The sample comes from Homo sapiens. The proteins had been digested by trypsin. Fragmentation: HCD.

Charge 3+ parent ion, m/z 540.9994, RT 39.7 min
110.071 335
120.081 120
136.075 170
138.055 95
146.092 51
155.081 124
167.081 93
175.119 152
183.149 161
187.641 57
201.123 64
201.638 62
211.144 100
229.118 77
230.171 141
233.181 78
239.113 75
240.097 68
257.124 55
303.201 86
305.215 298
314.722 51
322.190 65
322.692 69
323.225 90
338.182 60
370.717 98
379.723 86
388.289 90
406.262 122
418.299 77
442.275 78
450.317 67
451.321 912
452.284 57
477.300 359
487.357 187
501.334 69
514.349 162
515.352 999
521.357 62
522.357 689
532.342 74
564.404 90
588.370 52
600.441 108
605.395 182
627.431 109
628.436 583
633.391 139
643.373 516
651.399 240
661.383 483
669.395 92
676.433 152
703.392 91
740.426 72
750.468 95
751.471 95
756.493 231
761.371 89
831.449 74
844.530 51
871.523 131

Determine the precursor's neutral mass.
M = (m/z − 1.00728) × 3 = 1619.976 Da.

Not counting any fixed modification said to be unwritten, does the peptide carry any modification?
Yes, the peptide is modified: a TMTpro tag on the N-terminus and a TMTpro tag on K10.

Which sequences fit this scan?
(tmtpro)-TAPSPLVEAK(tmtpro)
Confidence: 99%

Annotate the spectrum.
m/z 305.215: intact tag
m/z 406.262: b1
m/z 451.321: y1
m/z 477.300: b2
m/z 522.357: y2
m/z 633.391: y3-H2O
m/z 643.373: b4-H2O
m/z 651.399: y3
m/z 661.383: b4
m/z 740.426: b5-H2O
m/z 750.468: y4
m/z 871.523: b6